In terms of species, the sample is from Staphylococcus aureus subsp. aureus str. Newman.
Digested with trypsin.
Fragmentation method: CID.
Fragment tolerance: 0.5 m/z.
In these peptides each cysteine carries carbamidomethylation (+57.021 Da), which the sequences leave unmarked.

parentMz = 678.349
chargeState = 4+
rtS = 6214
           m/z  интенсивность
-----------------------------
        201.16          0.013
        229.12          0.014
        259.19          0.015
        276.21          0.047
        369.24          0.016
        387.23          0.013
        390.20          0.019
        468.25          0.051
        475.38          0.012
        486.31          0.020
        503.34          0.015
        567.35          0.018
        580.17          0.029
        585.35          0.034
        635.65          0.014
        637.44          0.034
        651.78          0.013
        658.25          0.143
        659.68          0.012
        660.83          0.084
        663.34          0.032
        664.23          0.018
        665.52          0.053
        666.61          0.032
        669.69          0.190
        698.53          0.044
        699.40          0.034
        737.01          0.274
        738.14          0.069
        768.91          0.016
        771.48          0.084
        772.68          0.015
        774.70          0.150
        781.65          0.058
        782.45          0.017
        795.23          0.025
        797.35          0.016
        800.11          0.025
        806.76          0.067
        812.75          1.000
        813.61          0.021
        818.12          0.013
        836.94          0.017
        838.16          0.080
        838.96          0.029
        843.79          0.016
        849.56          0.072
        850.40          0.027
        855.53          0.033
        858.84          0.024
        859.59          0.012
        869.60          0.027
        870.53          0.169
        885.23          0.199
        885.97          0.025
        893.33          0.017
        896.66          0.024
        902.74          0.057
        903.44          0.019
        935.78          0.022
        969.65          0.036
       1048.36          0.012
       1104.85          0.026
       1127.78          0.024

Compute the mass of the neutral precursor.
2709.367 Da [(m/z − 1.00728) × 4].

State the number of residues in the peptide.
Peptide length = 22 residues.

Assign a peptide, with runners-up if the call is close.
FQNIIDIEHQLKEHQGDLEYLK, probability 0.98

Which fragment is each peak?
m/z 665.52: y5
m/z 869.60: y14(2+)
m/z 660.83: y16(3+)
m/z 1104.85: y18(2+)
m/z 774.70: y19(3+)
m/z 812.75: y20(3+)
m/z 276.21: b2
m/z 737.01: y12(2+) or y18(3+)

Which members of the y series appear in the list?
y5, y14, y16, y18, y19 and y20.

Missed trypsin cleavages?
1 in total, after K12.

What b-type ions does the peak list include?
b2.

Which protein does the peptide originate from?
Carbamoyl phosphate synthase large chain (carB, A6QGA4), residues 462 to 483.